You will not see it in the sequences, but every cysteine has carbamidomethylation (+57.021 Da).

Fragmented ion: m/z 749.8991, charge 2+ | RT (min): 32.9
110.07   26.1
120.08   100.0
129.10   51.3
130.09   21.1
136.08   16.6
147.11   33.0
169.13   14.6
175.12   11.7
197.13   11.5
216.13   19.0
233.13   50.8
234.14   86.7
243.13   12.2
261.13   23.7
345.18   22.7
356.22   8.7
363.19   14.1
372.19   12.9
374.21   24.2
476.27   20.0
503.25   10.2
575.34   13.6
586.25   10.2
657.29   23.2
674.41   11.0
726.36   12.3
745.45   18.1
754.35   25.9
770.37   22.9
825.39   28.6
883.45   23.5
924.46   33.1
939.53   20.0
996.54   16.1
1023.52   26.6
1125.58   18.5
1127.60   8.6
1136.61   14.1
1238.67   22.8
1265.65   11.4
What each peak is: y1 at 175.12, y4 at 586.25, y5 at 657.29, y6 at 770.37, y7 at 883.45, y8 at 996.54, y9 at 1125.58, y10 at 1238.67, b2 at 261.13, b3 at 374.21, b4 at 503.25, b2-CH4SO at 197.13, a2 at 233.13, int. ILE at 356.22, imm. H at 110.07
Likeliest peptide: M[Oxidation]ILELLLANHCR, probability 99%
Modifications: oxidation on M1
Calculated mass: 1497.7796 Da
Matched intensity: 32%
Backbone bonds with an ion: 8 of 11
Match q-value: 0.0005
Source protein: Hydrogenase, Fe-only (Cthe_0430, A3DCI9)
Location: 87-98
Observed mass: 1497.784 Da

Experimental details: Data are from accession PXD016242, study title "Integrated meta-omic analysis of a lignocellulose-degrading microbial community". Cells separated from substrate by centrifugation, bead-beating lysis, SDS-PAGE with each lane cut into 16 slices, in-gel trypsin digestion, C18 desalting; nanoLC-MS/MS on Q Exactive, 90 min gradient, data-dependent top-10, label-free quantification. Recorded for this sample: organism: SEM1b microbial consortium (Ruminiclostridium thermocellum, Coprothermobacter proteolyticus, Methanothermobacter thermautotrophicus and others); material: cells from culture; medium: spruce cellulose medium; time: 13 h. Proteins were proteolysed with trypsin. Acquisition details: instrument Q Exactive, fragmentation HCD.